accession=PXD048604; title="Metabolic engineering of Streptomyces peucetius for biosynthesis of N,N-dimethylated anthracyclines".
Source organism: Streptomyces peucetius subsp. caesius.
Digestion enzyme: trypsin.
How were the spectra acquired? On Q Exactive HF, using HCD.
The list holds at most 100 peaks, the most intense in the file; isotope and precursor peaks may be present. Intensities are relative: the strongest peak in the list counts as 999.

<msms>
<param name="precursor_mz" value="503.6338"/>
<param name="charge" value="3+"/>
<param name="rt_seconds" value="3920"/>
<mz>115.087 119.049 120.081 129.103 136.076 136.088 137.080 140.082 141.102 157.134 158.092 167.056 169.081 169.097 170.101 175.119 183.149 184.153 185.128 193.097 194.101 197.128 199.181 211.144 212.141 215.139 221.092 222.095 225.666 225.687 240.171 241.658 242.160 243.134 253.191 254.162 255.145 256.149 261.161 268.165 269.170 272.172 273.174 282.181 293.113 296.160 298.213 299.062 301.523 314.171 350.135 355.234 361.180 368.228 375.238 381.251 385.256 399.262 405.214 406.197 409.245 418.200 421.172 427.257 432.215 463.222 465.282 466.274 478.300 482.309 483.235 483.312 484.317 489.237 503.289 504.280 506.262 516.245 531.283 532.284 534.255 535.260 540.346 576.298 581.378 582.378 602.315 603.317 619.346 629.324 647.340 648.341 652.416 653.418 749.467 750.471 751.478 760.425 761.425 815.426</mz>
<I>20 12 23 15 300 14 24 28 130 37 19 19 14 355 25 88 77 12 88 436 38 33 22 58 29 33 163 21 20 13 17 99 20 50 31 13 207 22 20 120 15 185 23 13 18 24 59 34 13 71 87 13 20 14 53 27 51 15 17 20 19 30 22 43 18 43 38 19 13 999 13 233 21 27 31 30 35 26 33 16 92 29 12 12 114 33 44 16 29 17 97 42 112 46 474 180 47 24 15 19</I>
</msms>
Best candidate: GYELALIPAVPLPR (firm)
Precursor error: +2.2 ppm; Intensity explained: 89%; Observed mass: 1507.880 Da
Annotation:
136.08,imm Y
137.08,imm Y isotope
141.10,int PA-CO
157.13,int LA-CO
158.09,y1-NH3
169.10,int PA
170.10,int PA isotope
175.12,y1
183.15,int IP-CO
184.15,int IP-CO isotope
185.13,int LA
193.10,a2
194.10,a2 isotope
197.13,int VP
211.14,int IP
215.14,int EL-CO
221.09,b2
222.10,b2 isotope
241.66,y4^2
242.16,y4^2 isotope
243.13,int EL
254.16,y2-H2O
255.15,y2-NH3
256.15,y2-NH3 isotope
268.17,int PAV
269.17,int PAV isotope
272.17,y2
273.17,y2 isotope
282.18,int IPA
293.11,int YE
296.16,int ELA-H2O
298.21,int LAL
314.17,int ELA
350.14,b3
368.23,y3-NH3
375.24,y7^2
381.25,int IPAV
385.26,y3
406.20,int YEL
427.26,int ELAL
463.22,b4
465.28,y4-NH3
478.30,int PAVPL
482.31,y4
483.31,y4 isotope
484.32,y4 2nd isotope
506.26,a5
516.25,b5-H2O
534.26,b5
535.26,b5 isotope
581.38,y5
582.38,y5 isotope
619.35,a6
629.32,b6-H2O
647.34,b6
648.34,b6 isotope
652.42,y6
653.42,y6 isotope
749.47,y7
750.47,y7 isotope
751.48,y7 2nd isotope
760.43,b7
761.43,b7 isotope